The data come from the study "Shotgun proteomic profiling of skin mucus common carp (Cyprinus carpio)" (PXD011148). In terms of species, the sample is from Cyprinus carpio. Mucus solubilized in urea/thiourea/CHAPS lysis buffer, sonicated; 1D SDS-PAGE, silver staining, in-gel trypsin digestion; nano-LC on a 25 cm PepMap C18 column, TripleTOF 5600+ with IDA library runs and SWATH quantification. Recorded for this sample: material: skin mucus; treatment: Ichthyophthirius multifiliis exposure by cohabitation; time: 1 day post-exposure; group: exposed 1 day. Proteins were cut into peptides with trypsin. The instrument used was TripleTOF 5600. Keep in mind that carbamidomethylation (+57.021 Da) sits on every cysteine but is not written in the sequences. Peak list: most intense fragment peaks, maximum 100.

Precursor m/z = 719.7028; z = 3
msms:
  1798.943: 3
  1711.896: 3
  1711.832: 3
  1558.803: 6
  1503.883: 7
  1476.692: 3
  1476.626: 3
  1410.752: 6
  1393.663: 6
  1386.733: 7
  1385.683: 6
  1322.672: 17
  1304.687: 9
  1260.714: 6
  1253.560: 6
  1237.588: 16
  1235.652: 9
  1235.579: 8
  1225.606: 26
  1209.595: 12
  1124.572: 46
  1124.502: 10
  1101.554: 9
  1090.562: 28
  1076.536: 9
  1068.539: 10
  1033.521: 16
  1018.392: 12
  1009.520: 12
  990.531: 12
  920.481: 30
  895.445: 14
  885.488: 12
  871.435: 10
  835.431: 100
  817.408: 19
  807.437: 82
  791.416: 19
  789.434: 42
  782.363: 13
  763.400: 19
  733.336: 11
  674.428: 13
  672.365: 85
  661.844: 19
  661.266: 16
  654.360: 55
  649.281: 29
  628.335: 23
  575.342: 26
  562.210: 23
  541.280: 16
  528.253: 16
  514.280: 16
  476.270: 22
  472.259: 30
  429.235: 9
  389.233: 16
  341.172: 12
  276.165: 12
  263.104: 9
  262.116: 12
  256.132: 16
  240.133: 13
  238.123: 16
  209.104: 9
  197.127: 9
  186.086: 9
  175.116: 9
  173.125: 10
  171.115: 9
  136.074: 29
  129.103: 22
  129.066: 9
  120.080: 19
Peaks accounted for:
y3: 389.233
y4: 476.270
y5: 575.342
y7: 789.434
y8: 920.481
y10: 1124.572
y11: 1225.606
y12: 1322.672
y12 2+: 661.844
b4: 472.259
b6: 672.365
b7: 835.431
b9: 1033.521
b10: 1090.562
y1-H2O: 129.103
b2-NH3 2+: 120.080
b6-H2O: 654.360
b7-H2O: 817.408
b13-H2O 2+: 733.336
a7: 807.437
internal PTG: 256.132
internal VSIE: 429.235
imm Y: 136.074
Best candidate: VRTDVTYPTGFMDVVSIEK
Reliability: 99%
Alternatives: nothing close
PTMs: none
Chemical formula: C96H153N23O31S
Precursor mass error: +2.0 ppm
Intensity explained: 57%
Backbone bonds with an ion: 11 of 18
Neutral mass: 2156.087 Da
Order not shown by the fragments: V1-D4, V5-T6, D13-V14, I17-K19